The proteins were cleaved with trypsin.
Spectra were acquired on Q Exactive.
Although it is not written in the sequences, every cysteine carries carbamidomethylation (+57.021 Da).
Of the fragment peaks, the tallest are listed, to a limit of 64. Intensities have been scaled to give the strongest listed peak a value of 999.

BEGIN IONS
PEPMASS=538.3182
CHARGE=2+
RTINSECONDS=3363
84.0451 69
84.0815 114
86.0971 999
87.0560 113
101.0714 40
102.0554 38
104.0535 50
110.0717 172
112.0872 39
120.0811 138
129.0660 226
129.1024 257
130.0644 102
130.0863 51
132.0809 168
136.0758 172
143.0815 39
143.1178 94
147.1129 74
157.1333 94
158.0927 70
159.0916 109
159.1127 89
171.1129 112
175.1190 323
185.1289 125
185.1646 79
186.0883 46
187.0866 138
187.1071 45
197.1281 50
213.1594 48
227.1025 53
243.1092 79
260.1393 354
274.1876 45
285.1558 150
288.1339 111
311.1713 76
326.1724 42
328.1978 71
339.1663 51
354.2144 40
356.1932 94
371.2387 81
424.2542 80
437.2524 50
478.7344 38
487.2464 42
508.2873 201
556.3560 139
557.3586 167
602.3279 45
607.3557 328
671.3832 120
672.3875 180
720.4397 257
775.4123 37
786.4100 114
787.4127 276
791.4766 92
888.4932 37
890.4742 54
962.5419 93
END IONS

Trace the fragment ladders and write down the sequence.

The precursor, m/z 538.3182 with charge state 2+, has neutral mass 1074.622 Da.

Take water plus a proton (19.018) as the start and read the y series from the C-terminus:
y1 175.1190: +156.1012 = R
y2 274.1876: +99.0686 = V
y3 437.2524: +163.0648 = Y
y4 508.2873: +71.0349 = A
y5 607.3557: +99.0684 = V
y6 720.4397: +113.0840 = L/I
y7 791.4766: +71.0369 = A
y9 962.5419: +171.0653 = a gap, perhaps G + N
Gap from the last y ion to MH+: 113.09 = L/I

From the N-terminus, the b series, with one proton (1.007) as its origin:
b2 171.1129: +170.1056 = a gap, perhaps A + V, or G + L/I
b3 285.1558: +114.0429 = N
b4 356.1932: +71.0374 = A

The complement of y 962.5419 lies 57.02 from b 171.1129: G

LGNALVAYVR, calculated mass 1074.619 Da, is the peptide that was matched. The steps do not tell L from I, so the letters chosen there are not shown by the ladders.

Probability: 99%
Annotation:
immonium L/I	86.0971
immonium N	87.0560
immonium R-NH3	112.0872
immonium Y	136.0758
a2	143.1178
int(AL-CO)	157.1333
y1-NH3	158.0927
b2	171.1129
y1	175.1190
int(AL)	185.1289
int(LV-CO)	185.1646
int(NA)	186.0883
int(LV)	213.1594
int(GNA)	243.1092
y2	274.1876
b3	285.1558
a4	328.1978
b4-NH3	339.1663
b4	356.1932
y3	437.2524
y4	508.2873
y5	607.3557
y6	720.4397
y7	791.4766
y8-NH3	888.4932
y9	962.5419